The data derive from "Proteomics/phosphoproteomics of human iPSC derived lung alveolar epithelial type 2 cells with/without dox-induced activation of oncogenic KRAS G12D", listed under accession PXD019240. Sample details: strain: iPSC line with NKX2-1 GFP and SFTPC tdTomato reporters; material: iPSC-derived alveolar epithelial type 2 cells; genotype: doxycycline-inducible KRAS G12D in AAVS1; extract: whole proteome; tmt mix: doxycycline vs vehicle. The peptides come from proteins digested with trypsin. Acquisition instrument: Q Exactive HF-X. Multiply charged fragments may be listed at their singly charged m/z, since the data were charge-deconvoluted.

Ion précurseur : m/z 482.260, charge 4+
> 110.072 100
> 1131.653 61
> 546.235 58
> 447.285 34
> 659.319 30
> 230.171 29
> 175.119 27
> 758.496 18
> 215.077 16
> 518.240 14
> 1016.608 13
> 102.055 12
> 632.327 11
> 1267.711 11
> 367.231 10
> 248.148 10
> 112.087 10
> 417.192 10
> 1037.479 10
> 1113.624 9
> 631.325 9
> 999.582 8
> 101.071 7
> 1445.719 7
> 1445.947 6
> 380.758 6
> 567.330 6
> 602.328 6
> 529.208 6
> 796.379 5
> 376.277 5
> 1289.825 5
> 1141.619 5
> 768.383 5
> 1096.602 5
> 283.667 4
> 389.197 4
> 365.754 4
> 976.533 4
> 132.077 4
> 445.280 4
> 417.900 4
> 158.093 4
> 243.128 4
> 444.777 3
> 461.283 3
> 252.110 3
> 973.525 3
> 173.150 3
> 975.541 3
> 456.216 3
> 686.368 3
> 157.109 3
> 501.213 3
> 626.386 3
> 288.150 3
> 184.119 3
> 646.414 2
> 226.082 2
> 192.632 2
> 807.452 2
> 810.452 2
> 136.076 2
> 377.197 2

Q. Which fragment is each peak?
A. 101.071 = immonium Q, 102.055 = immonium E, 110.072 = immonium H, 112.087 = immonium R-NH3, 157.109 = y1-H2O+, 158.093 = y1-NH3+, 175.119 = y1+, 230.171 = whole tag, 252.110 = int(HN), 288.150 = b2+, 389.197 = a3+, 417.192 = b3+, 444.777 = y5++, 445.280 = y5++ isotope, 518.240 = a4+, 529.208 = b4-NH3+, 546.235 = b4+, 631.325 = a5+, 659.319 = b5+, 768.383 = a6+, 796.379 = b6+, 999.582 = y6-NH3+, 1016.608 = y6+, 1113.624 = y7-NH3+, 1267.711 = y8+

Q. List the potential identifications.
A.
1) RMEELHNQEVQK(+229.16)R, 0.99